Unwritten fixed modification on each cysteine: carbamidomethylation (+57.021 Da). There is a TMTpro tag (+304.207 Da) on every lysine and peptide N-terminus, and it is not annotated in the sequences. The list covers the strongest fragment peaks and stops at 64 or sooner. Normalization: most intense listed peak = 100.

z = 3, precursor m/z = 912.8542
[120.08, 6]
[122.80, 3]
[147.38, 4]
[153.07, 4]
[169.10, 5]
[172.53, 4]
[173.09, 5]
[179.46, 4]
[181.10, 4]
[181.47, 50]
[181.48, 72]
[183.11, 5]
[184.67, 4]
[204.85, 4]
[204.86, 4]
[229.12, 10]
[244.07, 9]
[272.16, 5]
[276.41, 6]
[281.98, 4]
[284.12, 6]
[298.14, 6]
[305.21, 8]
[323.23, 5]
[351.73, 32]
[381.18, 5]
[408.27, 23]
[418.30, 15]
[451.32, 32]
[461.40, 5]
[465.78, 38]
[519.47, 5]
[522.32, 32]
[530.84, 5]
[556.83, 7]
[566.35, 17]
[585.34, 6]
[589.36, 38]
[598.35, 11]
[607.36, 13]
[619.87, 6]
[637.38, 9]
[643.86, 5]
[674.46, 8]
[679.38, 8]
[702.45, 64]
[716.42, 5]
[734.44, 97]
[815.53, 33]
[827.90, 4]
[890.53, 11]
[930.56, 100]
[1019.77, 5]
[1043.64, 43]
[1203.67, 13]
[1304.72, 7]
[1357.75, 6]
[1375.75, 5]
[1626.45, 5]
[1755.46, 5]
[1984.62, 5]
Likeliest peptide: IGNILDLCTALSALSGVPADK
Confidence in the match: secure, 99%
Modified residues: only the fixed ones; Chemical formula: C108[13C]14H208N26[15N]4O37S; Matched intensity: 56%; Cleavages seen: 14 of 20; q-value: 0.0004; Source protein: Ubiquitin carboxyl-terminal hydrolase 15 (Usp15, Q8R5H1); Location: 499-519
Peak identities: 451.32 y1; 566.35 y2; 637.38 y3; 734.44 y4; 890.53 y6; 418.30 b1; 589.36 b3; 702.45 b4; 815.53 b5; 930.56 b6; 1043.64 b7; 1203.67 b8; 1304.72 b9; 1375.75 b10; 716.42 y4-H2O; 1357.75 b10-H2O; 674.46 a4; 169.10 internal PA; 173.09 internal TA; 229.12 internal LD; 272.16 internal ALS; 284.12 internal PAD; 305.21 whole tag

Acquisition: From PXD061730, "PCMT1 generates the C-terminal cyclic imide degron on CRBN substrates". Organisms in this study: Homo sapiens and Mus musculus. Experimental condition: run type: fraction series; material: hippocampus; tmt channels: wild type and Crbn knockout mice (4 each); fraction: 14. The digest was prepared with trypsin. Acquisition: HCD on Orbitrap Eclipse.